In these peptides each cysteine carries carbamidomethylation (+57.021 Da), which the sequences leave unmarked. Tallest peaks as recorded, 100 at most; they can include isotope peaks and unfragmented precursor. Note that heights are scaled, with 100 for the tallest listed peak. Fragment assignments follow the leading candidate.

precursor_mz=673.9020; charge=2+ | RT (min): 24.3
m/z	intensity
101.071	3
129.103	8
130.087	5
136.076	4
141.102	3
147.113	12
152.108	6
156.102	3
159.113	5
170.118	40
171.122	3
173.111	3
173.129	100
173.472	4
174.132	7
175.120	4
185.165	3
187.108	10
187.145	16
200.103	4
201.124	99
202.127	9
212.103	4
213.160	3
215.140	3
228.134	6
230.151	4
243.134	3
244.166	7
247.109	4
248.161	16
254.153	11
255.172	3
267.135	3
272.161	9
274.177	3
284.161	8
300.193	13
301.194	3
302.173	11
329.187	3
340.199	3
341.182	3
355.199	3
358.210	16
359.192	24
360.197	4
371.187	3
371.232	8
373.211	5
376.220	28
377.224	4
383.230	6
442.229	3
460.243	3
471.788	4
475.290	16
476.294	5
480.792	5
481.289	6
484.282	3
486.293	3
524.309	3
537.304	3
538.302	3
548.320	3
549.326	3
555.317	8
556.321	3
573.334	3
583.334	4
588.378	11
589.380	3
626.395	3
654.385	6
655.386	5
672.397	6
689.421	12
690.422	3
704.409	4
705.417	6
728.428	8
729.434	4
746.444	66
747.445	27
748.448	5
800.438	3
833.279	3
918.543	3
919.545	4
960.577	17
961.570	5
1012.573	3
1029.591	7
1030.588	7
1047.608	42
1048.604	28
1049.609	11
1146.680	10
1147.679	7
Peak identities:
immonium Q: 101.071
y1-H2O: 129.103
y1-NH3: 130.087
y1: 147.113
int VS-CO: 159.113
a2: 173.129
a2 M+1: 174.132
int LV-CO: 185.165
int VS: 187.108
int TL-CO: 187.145
b2: 201.124
b2 M+1: 202.127
int LV: 213.160
int TL: 215.140
int VQ: 228.134
y2-H2O: 230.151
int K(hib)G-CO: 244.166
y2: 248.161
int K(hib)G: 272.161
int SK(hib)-CO: 274.177
int SK(hib)-H2O: 284.161
b3: 300.193
b3 M+1: 301.194
int SK(hib): 302.173
int K(hib)GT-H2O: 355.199
y3-H2O: 358.210
y3-NH3: 359.192
y3-NH3 M+1: 360.197
int GTLV: 371.232
int K(hib)GT: 373.211
y3: 376.220
y3 M+1: 377.224
int SK(hib)GT: 460.243
y8-H2O²⁺: 471.788
y4: 475.290
y4 M+1: 476.294
y8²⁺: 480.792
b9²⁺: 486.293
y9²⁺: 524.309
y5: 588.378
y5 M+1: 589.380
y6: 689.421
y6 M+1: 690.422
y7-H2O: 728.428
y7-H2O M+1: 729.434
y7: 746.444
y7 M+1: 747.445
y7 M+2: 748.448
y8: 960.577
y9-H2O: 1029.591
y9-NH3: 1030.588
y9: 1047.608
y9 M+1: 1048.604
y9 M+2: 1049.609
y10: 1146.680
y10 M+1: 1147.679
Best match: SLVSK(hib)GTLVQTK, probability 0.90
Modifications: hydroxyisobutyrylation on K5 | Molecular formula: C59H107N15O20 | Precursor mass error: +5.8 ppm | Explained intensity: 78% | Bonds covered: 10 of 11 | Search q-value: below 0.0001 | Residues the ladder does not order: S1-L2

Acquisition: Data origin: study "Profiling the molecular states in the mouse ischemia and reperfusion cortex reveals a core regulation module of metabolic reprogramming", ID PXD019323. The sample under study is from Mus musculus. Protease: trypsin. Instrument = Q Exactive Plus; fragmentation = HCD.